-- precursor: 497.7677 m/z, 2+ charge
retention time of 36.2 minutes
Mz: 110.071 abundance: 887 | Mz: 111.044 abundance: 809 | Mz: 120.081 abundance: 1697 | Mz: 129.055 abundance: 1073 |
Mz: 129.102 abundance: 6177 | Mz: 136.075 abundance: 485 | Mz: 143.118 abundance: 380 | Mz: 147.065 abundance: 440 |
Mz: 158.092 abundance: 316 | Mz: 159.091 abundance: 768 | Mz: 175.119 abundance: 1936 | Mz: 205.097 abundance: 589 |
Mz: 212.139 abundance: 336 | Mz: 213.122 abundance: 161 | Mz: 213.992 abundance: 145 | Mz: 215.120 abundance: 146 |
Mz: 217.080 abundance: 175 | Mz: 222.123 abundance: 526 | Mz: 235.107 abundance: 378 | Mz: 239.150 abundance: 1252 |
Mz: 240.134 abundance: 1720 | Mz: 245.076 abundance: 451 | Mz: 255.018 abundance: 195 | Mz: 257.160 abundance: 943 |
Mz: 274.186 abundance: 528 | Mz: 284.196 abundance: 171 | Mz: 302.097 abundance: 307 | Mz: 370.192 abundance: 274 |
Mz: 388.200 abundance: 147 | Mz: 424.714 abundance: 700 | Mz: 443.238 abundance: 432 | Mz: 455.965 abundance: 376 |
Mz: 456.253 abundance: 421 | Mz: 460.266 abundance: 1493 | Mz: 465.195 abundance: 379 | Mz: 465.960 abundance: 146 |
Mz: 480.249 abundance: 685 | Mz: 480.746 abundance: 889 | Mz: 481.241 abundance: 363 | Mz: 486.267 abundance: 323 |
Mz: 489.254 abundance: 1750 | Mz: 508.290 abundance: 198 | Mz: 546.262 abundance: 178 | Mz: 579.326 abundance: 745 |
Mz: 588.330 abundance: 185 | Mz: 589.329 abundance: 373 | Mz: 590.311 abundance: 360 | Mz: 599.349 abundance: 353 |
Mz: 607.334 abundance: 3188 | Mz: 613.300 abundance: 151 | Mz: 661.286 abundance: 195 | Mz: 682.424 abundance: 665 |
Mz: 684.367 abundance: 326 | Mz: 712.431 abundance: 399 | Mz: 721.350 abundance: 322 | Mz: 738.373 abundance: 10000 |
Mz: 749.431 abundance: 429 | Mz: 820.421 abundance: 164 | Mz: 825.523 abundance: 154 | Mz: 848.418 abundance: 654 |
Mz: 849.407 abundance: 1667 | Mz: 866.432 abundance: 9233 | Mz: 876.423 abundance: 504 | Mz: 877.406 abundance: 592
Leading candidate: KQMFWVR [0.99]
Elemental formula: C47H71N13O9S
Backbone bonds with an ion: 6 of 6
Source protein: Acyl-coenzyme A thioesterase 8 (ACOT8, O14734)
Protein's organism: Homo sapiens
Precursor neutral mass: 993.521 Da
Peaks accounted for: 175.119: y1; 274.186: y2; 460.266: y3; 607.334: y4; 738.373: y5; 866.432: y6; 257.160: b2; 388.200: b3; 721.350: b5; 820.421: b6; 158.092: y1-NH3; 443.238: y3-NH3; 590.311: y4-NH3; 849.407: y6-NH3; 239.150: b2-H2O; 240.134: b2-NH3; 370.192: b3-H2O; 489.254: p-NH3(2+); 465.195: internal-MFW; 120.081: imm F; 159.091: imm W
Likely co-fragmented peptide: AVILIGGPQK, 2+, precursor 498.31. Ions: 284.196: b3; 486.267: y5; 599.349: y6; 712.431: y7; 825.523: y8

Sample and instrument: The sample was obtained from Homo sapiens. Tandem mass spectra were obtained by HCD.